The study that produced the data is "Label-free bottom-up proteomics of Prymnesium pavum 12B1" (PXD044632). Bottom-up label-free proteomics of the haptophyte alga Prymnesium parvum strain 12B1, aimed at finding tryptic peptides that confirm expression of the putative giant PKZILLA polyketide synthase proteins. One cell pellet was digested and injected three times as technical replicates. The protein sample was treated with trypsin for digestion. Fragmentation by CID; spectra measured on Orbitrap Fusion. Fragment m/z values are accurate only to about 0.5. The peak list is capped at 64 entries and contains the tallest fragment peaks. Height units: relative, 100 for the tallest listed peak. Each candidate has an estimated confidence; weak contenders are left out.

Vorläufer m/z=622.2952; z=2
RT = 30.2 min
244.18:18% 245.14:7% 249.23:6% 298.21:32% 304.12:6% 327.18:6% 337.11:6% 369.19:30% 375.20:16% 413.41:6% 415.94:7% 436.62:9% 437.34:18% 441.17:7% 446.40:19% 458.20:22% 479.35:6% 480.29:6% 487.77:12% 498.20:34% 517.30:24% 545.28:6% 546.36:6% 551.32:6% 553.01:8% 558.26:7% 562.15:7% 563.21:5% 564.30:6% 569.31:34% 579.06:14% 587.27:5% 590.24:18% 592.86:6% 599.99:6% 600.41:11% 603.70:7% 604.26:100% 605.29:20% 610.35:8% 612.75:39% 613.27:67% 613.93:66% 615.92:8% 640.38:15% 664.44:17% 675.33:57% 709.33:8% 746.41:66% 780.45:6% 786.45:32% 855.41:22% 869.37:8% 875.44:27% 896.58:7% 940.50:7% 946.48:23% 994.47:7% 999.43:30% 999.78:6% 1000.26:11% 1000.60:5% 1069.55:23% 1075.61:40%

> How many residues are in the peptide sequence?
13 residues long.

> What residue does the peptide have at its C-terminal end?
The residue is arginine (R).

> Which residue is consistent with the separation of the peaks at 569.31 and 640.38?
Taking the difference yields 71.07, in agreement with alanine (A), residue mass 71.04.

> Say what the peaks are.
y6: 604.26
precursor-H2O++: 613.27
y8: 746.41
y7: 675.33
y11: 1075.61
b5: 498.20
b6: 569.31
b3: 298.21
b4: 369.19
y9: 875.44
y5: 517.30
b12: 1069.55
y10: 946.48
y6 isotope: 605.29
y4: 446.40
y3: 375.20
b7: 640.38
b10: 869.37
b8-H2O: 709.33
b11: 940.50
b6-H2O: 551.32
b5-H2O: 480.29
y2: 304.12
b9-H2O: 780.45
y6-NH3: 587.27

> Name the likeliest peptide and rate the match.
PAEAEAASAAAER 0.99

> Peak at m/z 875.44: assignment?
The peak at m/z 875.44 is assigned to y9, which represents the last 9 residues (EAASAAAER), charge 1+.